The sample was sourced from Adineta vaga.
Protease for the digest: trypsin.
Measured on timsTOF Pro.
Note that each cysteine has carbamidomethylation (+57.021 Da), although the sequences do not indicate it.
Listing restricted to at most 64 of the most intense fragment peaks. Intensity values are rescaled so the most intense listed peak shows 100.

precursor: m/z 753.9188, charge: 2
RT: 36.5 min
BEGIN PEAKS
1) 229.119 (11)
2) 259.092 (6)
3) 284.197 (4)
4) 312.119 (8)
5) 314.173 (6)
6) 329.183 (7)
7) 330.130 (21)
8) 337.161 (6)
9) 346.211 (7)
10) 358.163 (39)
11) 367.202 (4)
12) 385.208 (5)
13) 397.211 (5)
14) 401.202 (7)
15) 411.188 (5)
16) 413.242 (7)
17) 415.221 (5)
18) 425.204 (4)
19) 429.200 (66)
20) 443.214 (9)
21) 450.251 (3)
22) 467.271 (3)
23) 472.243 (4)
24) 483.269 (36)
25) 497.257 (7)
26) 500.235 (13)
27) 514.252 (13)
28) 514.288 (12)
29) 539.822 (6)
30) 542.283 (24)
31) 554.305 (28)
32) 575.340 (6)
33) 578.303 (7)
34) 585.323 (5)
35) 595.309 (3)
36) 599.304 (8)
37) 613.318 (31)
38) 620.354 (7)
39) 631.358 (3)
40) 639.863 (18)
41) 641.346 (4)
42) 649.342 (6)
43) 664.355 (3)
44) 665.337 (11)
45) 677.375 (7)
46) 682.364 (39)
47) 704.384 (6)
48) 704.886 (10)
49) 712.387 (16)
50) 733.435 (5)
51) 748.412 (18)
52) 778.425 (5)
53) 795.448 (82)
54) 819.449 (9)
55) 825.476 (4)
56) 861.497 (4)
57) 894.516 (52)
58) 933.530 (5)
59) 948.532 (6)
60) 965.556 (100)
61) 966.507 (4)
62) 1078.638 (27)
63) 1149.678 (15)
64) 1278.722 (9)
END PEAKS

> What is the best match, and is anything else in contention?
VEEAIAVLQAHQAK
How sure: confident

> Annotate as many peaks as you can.
965.556 [y(9)], 795.448 [y(7)], 429.200 [b(4)], 894.516 [y(8)], 682.364 [y(6)], 358.163 [b(3)], 483.269 [y(4)], 613.318 [b(6)], 554.305 [y(5)], 1078.638 [y(10)], 542.283 [b(5)], 330.130 [EEA internal], 639.863 [y(12)²⁺], 712.387 [b(7)], 1149.678 [y(11)], 514.288 [a(5)], 665.337 [y(6)-NH3], 229.119 [b(2)], 704.886 [y(13)²⁺+i], 1278.722 [y(12)], 443.214 [EEAI internal], 312.119 [EEA-H2O internal], 346.211 [y(3)], 329.183 [y(3)-NH3], 401.202 [a(4)], 948.532 [y(9)-NH3], 259.092 [EE internal], 704.384 [y(13)²⁺], 539.822 [y(10)²⁺], 337.161 [QAH internal], 575.340 [y(11)²⁺], 314.173 [EAI internal], 385.208 [EAIA internal], 778.425 [y(7)-NH3], 411.188 [b(4)-H2O], 585.323 [a(6)], 284.197 [IAV internal], 825.476 [b(8)], 595.309 [b(6)-H2O]

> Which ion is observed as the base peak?
The annotation at m/z 965.556 is y(9), which stands for the last 9 residues (AVLQAHQAK), charge 1+.